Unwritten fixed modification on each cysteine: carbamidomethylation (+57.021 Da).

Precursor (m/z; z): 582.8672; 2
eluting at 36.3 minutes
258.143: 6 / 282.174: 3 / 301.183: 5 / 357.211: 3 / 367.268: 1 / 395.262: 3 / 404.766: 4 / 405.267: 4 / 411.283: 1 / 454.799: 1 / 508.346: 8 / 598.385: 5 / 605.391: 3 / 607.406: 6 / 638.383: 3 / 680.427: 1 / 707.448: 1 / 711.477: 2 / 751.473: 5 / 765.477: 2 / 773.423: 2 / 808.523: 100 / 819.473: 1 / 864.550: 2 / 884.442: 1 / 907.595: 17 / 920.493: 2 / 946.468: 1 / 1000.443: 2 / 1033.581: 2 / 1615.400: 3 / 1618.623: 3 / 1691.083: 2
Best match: SGIVPLALIPGK
Reliability: very high, 99%
Modified residues: none; Formula: C55H97N13O14; Precursor mass error: -6.8 ppm; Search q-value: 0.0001; Species: Periconia digitata; Measured neutral mass: 1163.720 Da
Peak annotations: 258.143 b3, 301.183 y3, 357.211 b4, 395.262 int PLAL, 404.766 y8²⁺, 405.267 y8²⁺ 13C, 508.346 int PLALI, 598.385 y6, 638.383 b7, 711.477 y7, 751.473 b8, 808.523 y8, 864.550 b9, 907.595 y9

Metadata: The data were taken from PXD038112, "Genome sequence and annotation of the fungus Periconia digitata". The sample analysed here came from Periconia digitata. Sample conditions: strain: Y3 (CNCM I-4278); material: mycelium. Proteins were subjected to digestion with trypsin. Measured on timsTOF Pro.